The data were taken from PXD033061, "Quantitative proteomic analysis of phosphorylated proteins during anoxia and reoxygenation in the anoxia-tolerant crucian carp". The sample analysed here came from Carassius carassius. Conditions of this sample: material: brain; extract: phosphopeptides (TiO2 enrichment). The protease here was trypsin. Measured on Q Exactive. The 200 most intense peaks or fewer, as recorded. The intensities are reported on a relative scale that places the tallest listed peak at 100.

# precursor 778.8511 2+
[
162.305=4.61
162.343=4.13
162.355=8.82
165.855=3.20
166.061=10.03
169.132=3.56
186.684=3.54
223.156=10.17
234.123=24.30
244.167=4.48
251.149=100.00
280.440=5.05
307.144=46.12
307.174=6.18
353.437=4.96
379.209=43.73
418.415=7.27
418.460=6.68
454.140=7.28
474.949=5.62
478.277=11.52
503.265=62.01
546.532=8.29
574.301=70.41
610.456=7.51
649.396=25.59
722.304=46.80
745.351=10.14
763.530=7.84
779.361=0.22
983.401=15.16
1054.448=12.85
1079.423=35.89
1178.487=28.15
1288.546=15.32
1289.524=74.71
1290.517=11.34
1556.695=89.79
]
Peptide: LHQVY(ph)FDAPVC(cam)K [99%]
Elemental formula: C68H102N17O21PS
Calculated monoisotopic mass: 1555.6895 Da
Error: -1.2 ppm
Cleavages seen: 7 of 11
From protein: Synaptophysin (LOC113107668, A0A6P6PY93)
Precursor neutral mass: 1555.688 Da
Ion assignments:
223.156,a2
251.149,b2
307.144,y2
379.209,b3
478.277,b4
503.265,y4
574.301,y5
722.304,y11^2
983.401,b7
1054.448,b8
1079.423,y8
1178.487,y9
1288.546,y10-H2O
1289.524,y10-NH3
1290.517,y10-NH3+i
1556.695,p